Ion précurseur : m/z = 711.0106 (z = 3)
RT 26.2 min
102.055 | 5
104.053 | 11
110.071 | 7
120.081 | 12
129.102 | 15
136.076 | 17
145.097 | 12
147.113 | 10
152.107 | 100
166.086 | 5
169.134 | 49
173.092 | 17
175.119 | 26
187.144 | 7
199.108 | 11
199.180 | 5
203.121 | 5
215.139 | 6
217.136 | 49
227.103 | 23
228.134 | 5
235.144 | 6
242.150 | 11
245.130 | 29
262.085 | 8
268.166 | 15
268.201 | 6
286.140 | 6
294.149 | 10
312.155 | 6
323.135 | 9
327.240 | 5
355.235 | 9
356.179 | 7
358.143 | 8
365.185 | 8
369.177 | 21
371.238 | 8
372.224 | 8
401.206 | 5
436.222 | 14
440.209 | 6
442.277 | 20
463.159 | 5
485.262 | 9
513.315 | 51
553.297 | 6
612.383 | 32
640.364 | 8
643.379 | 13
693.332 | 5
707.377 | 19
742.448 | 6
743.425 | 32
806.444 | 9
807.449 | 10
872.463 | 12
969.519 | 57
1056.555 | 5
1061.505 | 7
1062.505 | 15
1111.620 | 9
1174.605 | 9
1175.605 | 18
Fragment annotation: 175.119 [y1], 371.238 [y2], 442.277 [y3], 513.315 [y4], 612.383 [y5], 743.425 [y6], 872.463 [y7], 969.519 [y8], 485.262 [y8++], 1056.555 [y9], 173.092 [b2], 401.206 [b4], 268.166 [b3-H2O], 440.209 [b5-H2O], 553.297 [b6-H2O], 145.097 [a2], 242.150 [internal VAA], 286.140 [internal IDG], 358.143 [internal PEM], 463.159 [internal NM[+15.9949]NS], 102.055 [E immonium], 104.053 [M immonium]
Top candidate: ATIDGLENM[+15.9949]NSPEMVAAK[+68.0262]R
Confidence: 99%
Formula: C88H147N25O32S2 | Mass error: +0.7 ppm | Intensity explained: 37% | Bonds covered: 11 of 18 | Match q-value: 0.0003 | Protein match: Small ribosomal subunit protein uS5 (rpsE, P0A7W3) | Taxon: Escherichia coli | Order taken from the database: A1-T2, I3-D4, G5-N10

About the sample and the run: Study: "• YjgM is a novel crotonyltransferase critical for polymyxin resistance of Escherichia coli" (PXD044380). The sample is from Escherichia coli. The study asks whether lysine crotonylation occurs in Escherichia coli and how the crotonyltransferase YjgM affects polymyxin resistance through crotonylation of PmrA. Crotonylated peptides were enriched from whole-cell protein digests and analysed by LC-MS/MS. Only one wild-type run is deposited here. Sample details: material: whole-cell protein; genotype: wild type; extract: crotonyl-lysine peptide enrichment. For digestion, trypsin was used. Spectra were acquired by HCD fragmentation; the instrument was Q Exactive.